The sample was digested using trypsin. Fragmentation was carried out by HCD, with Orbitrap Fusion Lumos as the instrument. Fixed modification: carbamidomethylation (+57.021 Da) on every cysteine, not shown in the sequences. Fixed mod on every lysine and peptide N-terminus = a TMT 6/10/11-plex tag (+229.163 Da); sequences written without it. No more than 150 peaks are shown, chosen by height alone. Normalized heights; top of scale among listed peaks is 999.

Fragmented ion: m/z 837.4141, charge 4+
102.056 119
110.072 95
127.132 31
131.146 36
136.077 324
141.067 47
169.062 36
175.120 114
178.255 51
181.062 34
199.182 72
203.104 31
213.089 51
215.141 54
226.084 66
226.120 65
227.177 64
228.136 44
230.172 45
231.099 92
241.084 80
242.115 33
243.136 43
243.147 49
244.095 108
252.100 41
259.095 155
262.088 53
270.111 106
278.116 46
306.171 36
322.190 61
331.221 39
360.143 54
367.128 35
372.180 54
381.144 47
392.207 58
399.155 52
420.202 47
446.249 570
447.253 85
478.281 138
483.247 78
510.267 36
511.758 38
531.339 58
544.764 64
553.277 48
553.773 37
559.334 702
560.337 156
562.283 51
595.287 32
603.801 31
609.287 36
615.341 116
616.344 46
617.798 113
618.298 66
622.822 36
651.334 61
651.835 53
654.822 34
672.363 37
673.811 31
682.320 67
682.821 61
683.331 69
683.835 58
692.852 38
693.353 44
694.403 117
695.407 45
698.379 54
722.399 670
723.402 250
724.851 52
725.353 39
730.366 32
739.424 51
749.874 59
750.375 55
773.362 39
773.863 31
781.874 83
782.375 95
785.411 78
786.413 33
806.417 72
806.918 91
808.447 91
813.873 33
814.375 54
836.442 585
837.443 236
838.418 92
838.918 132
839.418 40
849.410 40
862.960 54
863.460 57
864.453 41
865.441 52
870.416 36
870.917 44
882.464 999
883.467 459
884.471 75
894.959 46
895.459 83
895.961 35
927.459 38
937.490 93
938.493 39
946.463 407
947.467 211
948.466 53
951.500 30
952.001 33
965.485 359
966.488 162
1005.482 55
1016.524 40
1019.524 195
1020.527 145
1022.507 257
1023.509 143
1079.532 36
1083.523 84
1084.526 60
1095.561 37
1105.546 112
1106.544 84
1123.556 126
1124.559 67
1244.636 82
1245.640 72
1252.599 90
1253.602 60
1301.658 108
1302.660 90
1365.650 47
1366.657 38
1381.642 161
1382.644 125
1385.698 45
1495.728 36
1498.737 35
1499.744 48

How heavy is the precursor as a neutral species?
From (m/z − 1.00728) × 4 we get 3345.627 Da.

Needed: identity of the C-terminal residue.
It is arginine (R).

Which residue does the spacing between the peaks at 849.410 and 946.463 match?
They sit 97.053 apart, and that matches proline (P) (residue mass 97.053).

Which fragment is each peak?
175.120: y(1) +R
322.190: y(2) +F
478.281: y(4) +GV
615.341: y(5) +H
849.410: y(7) +SM(ox)
946.463: y(8) +P
1083.523: y(9) +H
654.822: y(11)^2+ +PQ
1365.650: y(12) +G
683.331: y(12)^2+
813.873: y(14)^2+ +NM(ox)
870.416: y(15)^2+ +L
331.221: b(1) +T
446.249: b(2) +D
559.334: b(3) +L
722.399: b(4) +Y
965.485: b(6) +NE
1022.507: b(7) +G
1123.556: b(8) +T
1252.599: b(9) +E
1381.642: b(10) +E
698.379: y(6)-CH4SO
785.411: y(7)-CH4SO
882.464: y(8)-CH4SO
1019.524: y(9)-CH4SO
1244.636: y(11)-CH4SO
622.822: y(11)-CH4SO^2+
1301.658: y(12)-CH4SO
651.334: y(12)-CH4SO^2+
781.874: y(14)-CH4SO^2+
838.418: y(15)-CH4SO^2+
1005.482: b(7)-NH3
1105.546: b(8)-H2O
531.339: a(3)
694.403: a(4)
937.490: a(6)
1095.561: a(8)
199.182: int LL-CO
203.104: int TE-CO
213.089: int TE-H2O
215.141: int EL-CO
226.084: int NE-H2O
226.120: int PQ
227.177: int LL
228.136: int LN
231.099: int TE
241.084: int EE-H2O
243.136: int EL
244.095: int NE
259.095: int EE
262.088: int NM(ox)
278.116: int YN
360.143: int TEE
372.180: int EEL
420.202: int GPQH
102.056: imm. E
110.072: imm. H
136.077: imm. Y
230.172: cleaved tag
127.132: reporter ion
131.146: reporter ion
447.253: b(2) isotope
560.337: b(3) isotope
616.344: y(5) isotope
651.835: y(12)-CH4SO^2+ isotope
683.835: y(12)^2+ isotope
695.407: a(4) isotope
723.402: b(4) isotope
782.375: y(14)-CH4SO^2+ isotope
786.413: y(7)-CH4SO isotope
814.375: y(14)^2+ isotope
838.918: y(15)-CH4SO^2+ isotope
839.418: y(15)-CH4SO^2+ 2nd isotope
870.917: y(15)^2+ isotope
883.467: y(8)-CH4SO isotope
884.471: y(8)-CH4SO 2nd isotope
938.493: a(6) isotope
947.467: y(8) isotope
948.466: y(8) 2nd isotope
966.488: b(6) isotope
1020.527: y(9)-CH4SO isotope
1023.509: b(7) isotope
1084.526: y(9) isotope
1106.544: b(8)-H2O isotope
1124.559: b(8) isotope
1245.640: y(11)-CH4SO isotope
1253.602: b(9) isotope
1302.660: y(12)-CH4SO isotope
1366.657: y(12) isotope
1382.644: b(10) isotope

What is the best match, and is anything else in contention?
#1 TDLYNEGTEELLLNM(ox)GPQHPSM(ox)HGVFR (prob. 99%)

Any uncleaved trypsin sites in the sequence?
No.

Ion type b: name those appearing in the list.
b1, b2, b3, b4, b6, b7, b8, b9 and b10.